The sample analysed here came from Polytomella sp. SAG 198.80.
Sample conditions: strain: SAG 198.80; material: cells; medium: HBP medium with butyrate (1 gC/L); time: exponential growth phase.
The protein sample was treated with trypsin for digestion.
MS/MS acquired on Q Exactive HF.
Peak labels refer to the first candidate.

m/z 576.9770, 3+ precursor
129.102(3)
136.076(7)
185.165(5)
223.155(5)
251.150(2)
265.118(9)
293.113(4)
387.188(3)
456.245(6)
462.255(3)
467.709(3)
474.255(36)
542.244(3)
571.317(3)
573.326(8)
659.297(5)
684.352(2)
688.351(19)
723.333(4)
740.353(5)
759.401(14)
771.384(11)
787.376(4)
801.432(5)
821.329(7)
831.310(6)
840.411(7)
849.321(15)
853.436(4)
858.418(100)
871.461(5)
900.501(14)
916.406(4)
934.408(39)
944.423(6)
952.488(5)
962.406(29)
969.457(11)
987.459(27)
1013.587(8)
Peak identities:
474.26,y4
573.33,y5 +V
759.40,y6 +W
871.46,b8
129.10,y1-H2O
456.25,y4-H2O
853.44,b8-H2O
185.17,a2
Match: IVNGKEETVWVPTEK
Posterior probability: 0.90
Calculated mass: 1727.9094 Da | Explained intensity: 18% | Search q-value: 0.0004 | Residues whose order the peaks leave open: I1-T8, P12-K15